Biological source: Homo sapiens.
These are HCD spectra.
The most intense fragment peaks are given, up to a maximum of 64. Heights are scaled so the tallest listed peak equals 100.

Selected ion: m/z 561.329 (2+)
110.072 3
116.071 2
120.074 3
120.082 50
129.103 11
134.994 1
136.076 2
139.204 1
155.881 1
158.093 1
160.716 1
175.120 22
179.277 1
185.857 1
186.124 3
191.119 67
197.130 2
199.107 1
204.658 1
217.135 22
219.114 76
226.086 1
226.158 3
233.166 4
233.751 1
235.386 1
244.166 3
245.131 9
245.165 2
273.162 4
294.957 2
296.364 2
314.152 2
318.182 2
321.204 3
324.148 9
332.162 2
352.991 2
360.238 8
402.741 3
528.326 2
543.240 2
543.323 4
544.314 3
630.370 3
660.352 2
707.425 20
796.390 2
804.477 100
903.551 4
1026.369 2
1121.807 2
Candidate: AFVPFSIGKR
Confidence in the match: firm, 98%
Elemental formula: C54H84N14O12
Calculated monoisotopic mass: 1120.6393 Da
Explained intensity: 82%
Cleavages seen: 5 of 9
Neutral mass: 1120.643 Da
Order taken from the database: A1-F2, F5-I7, G8-K9
Annotated peaks:
mz,ion
175.12,y1
360.24,y3
707.43,y6
804.48,y7
402.74,y7(2+)
903.55,y8
219.11,b2
318.18,b3
158.09,y1-NH3
543.32,y5-NH3
191.12,a2
186.12,int GK
197.13,int VP
217.14,int PF-CO
245.13,int PF
314.15,int PFS-H2O
332.16,int PFS
120.08,imm(F)